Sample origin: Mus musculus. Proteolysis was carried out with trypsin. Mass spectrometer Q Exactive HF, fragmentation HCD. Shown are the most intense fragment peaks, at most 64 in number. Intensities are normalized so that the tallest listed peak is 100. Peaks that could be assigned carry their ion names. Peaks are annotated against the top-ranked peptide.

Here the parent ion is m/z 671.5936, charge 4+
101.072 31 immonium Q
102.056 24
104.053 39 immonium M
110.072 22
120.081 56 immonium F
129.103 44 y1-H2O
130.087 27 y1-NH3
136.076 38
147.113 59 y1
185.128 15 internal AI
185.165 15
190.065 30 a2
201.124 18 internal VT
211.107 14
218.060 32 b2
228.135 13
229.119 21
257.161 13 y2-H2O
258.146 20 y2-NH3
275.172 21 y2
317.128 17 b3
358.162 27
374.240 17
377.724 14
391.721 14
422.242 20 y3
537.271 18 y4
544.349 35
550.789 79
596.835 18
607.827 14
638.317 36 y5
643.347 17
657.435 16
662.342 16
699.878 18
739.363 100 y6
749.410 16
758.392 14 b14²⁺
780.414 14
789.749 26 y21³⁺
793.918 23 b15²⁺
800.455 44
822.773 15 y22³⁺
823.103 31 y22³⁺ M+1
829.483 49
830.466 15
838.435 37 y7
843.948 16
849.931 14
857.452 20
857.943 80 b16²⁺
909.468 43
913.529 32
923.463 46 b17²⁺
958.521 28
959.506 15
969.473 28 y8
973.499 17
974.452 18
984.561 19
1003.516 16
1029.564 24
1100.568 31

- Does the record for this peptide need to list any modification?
  No, none.

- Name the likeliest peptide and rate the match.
  1. NCVAIAADRRFGIQAQMVTTDFQK - almost certain